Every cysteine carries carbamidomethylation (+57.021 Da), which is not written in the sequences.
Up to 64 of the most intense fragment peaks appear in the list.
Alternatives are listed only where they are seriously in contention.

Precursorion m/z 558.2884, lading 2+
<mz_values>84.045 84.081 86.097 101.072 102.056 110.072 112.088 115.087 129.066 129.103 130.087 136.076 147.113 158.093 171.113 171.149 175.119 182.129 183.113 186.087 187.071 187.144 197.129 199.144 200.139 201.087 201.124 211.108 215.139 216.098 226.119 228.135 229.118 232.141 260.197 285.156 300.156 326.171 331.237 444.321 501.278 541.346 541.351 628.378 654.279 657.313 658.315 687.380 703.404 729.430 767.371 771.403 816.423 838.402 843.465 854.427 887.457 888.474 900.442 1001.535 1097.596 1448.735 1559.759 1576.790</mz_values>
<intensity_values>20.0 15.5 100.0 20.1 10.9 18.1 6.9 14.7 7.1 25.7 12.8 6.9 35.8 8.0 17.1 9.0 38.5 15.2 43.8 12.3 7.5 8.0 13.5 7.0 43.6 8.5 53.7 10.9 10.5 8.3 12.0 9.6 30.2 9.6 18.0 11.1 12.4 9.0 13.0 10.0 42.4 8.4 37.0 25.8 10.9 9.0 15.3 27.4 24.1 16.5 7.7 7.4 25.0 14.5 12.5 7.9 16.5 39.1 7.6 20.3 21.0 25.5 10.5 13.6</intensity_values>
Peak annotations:
mz,ion
175.12,y1 +R
501.28,y4 +PQT
687.38,y6 +SV
816.42,y7 +E
887.46,y8 +A
229.12,b2 +DL
300.16,b3 +A
158.09,y1-NH3
211.11,b2-H2O
201.12,a2
84.05,E-H2O immonium
86.10,L/I immonium
101.07,Q immonium
102.06,E immonium
112.09,R-NH3 immonium
Peptide: DLAESVPQTR [0.99]
Mods: none | Molecular formula: C46H78N14O18 | From protein: Roadblock/LC7 domain protein (SRIMR7_26635, A0ABY3Z5Z1) | Protein positions: 14-23 | Measured neutral mass: 1114.562 Da | Order not fixed by the main ion series: D1-L2, S5-V6, P7-T9

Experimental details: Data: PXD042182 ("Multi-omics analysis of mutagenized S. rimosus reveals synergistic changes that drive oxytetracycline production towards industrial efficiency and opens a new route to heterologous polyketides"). Source organism: Streptomyces rimosus subsp. rimosus. Conditions of this sample: material: cells. Protease used: trypsin. Recorded on Q Exactive HF. The software merged each recognised isotope cluster into one peak at charge 1.